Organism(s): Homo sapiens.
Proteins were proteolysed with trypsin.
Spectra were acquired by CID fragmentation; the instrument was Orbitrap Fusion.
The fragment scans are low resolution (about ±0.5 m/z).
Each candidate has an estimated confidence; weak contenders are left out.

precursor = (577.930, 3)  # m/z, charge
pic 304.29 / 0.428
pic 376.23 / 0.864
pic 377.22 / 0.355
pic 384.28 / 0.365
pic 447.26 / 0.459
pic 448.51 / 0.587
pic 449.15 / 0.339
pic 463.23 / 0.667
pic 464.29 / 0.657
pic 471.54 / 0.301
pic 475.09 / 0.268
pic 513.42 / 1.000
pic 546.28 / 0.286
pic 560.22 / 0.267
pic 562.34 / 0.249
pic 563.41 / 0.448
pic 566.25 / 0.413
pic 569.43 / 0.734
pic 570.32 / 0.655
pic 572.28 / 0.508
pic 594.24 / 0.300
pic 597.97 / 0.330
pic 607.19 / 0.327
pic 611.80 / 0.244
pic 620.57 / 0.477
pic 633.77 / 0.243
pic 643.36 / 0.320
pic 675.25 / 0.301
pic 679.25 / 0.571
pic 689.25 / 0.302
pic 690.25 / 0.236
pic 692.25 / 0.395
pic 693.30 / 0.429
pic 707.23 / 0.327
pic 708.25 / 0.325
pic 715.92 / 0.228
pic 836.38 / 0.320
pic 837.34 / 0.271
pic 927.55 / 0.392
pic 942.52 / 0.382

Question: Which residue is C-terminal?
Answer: The residue is lysine (K).

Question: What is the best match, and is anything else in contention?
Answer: {"EYEATLEEC[Carbamidomethyl]C[Carbamidomethyl]AK[TMT6plex]": 0.99}

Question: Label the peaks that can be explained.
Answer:
y1: 376.23
y2: 447.26
y3: 607.19
y6++: 513.42
y8++: 620.57
b5: 594.24
b6: 707.23
b7: 836.38
b9++: 563.41
b10++: 643.36
b4-H2O: 475.09

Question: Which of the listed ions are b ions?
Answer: b5, b6, b7, b9 and b10.

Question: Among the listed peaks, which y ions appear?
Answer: y1, y2, y3, y6 and y8.